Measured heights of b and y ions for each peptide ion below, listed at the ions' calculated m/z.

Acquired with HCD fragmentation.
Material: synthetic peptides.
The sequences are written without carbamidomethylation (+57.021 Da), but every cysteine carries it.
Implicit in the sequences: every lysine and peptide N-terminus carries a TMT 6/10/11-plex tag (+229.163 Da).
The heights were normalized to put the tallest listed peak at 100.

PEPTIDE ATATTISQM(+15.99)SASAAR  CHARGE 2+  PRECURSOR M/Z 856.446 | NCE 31
175.1190 52 y1
246.1561 8 y2
301.2073 100 b1
317.1932 13 y3
402.2550 63 b2
404.2252 12 y4
473.2921 60 b3
475.2623 20 y5
562.2944 20 y6
574.3398 46 b4
675.3875 47 b5
709.3298 3 y7
788.4716 63 b6
837.3883 8 y8
875.5035 24 b7
924.4203 22 y9
1003.5621 14 b8
1037.5044 10 y10
1138.5521 10 y11
1150.5975 3 b9
1239.5997 11 y12
1308.6666 3 b11
1310.6368 5 y13
1411.6846 8 y14

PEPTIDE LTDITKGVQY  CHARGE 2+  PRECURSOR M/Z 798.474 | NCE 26
310.1397 5 y2
343.2543 26 b1
444.3019 10 b2
559.3289 67 b3
565.8629 31 b6++
594.3737 14 b7++
643.9078 66 b8++
672.4130 14 b4
707.9371 100 b9++
773.4606 9 b5
823.4875 11 y5
924.5352 15 y6
1037.6193 39 y7
1187.7400 2 b7
1253.6938 21 y9
1286.8083 4 b8

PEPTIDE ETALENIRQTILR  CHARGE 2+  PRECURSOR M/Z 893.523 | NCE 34
175.1190 100 y1
288.2030 14 y2
359.2128 60 b1
401.2871 6 y3
460.2605 26 b2
502.3347 9 y4
507.3144 10 y8++
531.2976 38 b3
578.8298 11 b8++
630.3933 18 y5
644.3817 27 b4
663.8962 6 y11++
693.3829 8 b10++
714.4201 35 y12++
749.9250 14 b11++
773.4243 41 b5
806.4670 17 b12++
887.4672 41 b6
1000.5513 18 b7
1013.6215 9 y8
1156.6523 6 b8
1385.7587 5 b10
1498.8427 6 b11

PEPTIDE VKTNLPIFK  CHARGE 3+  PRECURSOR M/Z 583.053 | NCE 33
367.2441 17 y4++
376.2757 8 y1
451.2972 58 b4++
507.8392 100 b5++
523.3442 33 y2
612.9077 17 b7++
636.4282 8 y3
733.4810 58 y4

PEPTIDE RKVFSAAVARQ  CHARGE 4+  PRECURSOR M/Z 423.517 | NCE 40
147.0764 16 y1
193.6393 7 b1++
248.5146 9 b2+++
281.5374 8 b3+++
303.1775 11 y2
330.5602 7 b4+++
359.5709 24 b5+++
372.2682 4 b2++
374.2146 100 y3
383.2499 20 b6+++
386.2713 7 b1
406.9290 40 b7+++
421.8025 9 b3++
439.9518 8 b8+++
463.6308 8 b9+++
473.2831 80 y4
495.3367 11 b4++
538.8527 45 b5++
544.3202 70 y5
574.3712 64 b6++
609.8898 65 b7++
615.3573 24 y6
659.4240 10 b8++
702.3893 22 y7
849.4577 6 y8
948.5261 4 y9
1218.7723 2 b7

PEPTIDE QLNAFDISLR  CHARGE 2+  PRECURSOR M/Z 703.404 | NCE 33
175.1190 36 y1
288.2030 4 y2
358.2288 35 b1
375.2350 4 y3
471.3128 18 b2
488.3191 96 y4
585.3558 19 b3
603.3461 2 y5
656.3929 18 b4
750.4145 5 y6
803.4613 13 b5
821.4516 9 y7
918.4882 100 b6
935.4945 21 y8
1031.5723 12 b7
1048.5786 30 y9
1118.6044 18 b8
1231.6884 8 b9

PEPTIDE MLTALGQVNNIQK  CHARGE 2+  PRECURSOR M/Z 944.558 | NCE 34
361.2107 11 b1
376.2757 10 y1
474.2948 9 b2
504.3343 10 y2
575.3424 9 b3
617.4184 3 y3
646.3796 12 b4
731.4613 4 y4
759.4636 9 b5
764.4564 1 y12++
816.4851 3 b6
845.5042 6 y5
944.5436 100 b7
1043.6121 3 b8
1072.6312 2 y7
1129.6527 8 y8
1157.6550 1 b9
1242.7367 3 y9
1271.6979 2 b10
1313.7739 2 y10
1384.7820 1 b11
1414.8215 3 y11
1512.8406 1 b12
1527.9056 1 y12

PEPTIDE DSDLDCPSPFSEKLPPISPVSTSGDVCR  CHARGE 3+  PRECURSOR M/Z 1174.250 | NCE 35
175.1190 15 y1
335.1496 4 y2
345.1971 24 b1
432.2292 5 b2
434.2180 48 y3
547.2561 68 b3
549.2449 5 y4
606.2664 2 y5
660.3402 13 b4
693.2985 6 y6
736.3641 39 y14++
775.3671 100 b5
794.3461 5 y7
881.3782 11 y8
935.3978 32 b6
968.9717 72 b13++
971.5351 9 y16++
980.4466 2 y9
1025.5138 60 b14++
1032.4506 2 b7
1036.0564 4 y17++
1074.0402 5 b15++
1077.4994 33 y10
1119.4825 24 b8
1164.5314 30 y11
1179.1086 4 b17++
1201.6329 4 y20++
1222.6246 4 b18++
1277.6155 11 y12
1293.6754 4 y22++
1363.6038 5 b10
1373.6907 6 y23++
1374.6682 40 y13
1450.6357 2 b11
1471.7209 95 y14
1545.2596 2 y26++
1579.6783 5 b12
1584.8051 7 y15

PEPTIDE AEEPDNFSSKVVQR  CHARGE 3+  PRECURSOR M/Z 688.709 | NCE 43
175.1190 82 y1
301.2073 51 b1
303.1775 18 y2
402.2459 46 y3
429.7898 2 y5++
430.2499 79 b2
473.3058 5 y6++
501.3144 11 y4
516.8218 5 y7++
559.2925 100 b3
590.3560 7 y8++
647.3774 28 y9++
656.3453 4 b4
704.8909 2 y10++
753.4173 19 y11++
771.3722 49 b5
782.4064 7 b10++
817.9386 6 y12++
831.9406 2 b11++
858.5723 3 y5
882.4599 2 y13++
885.4152 22 b6
945.5041 3 b13++
1179.7047 2 y8
1206.5476 2 b9
1293.7477 3 y9
1505.8274 4 y11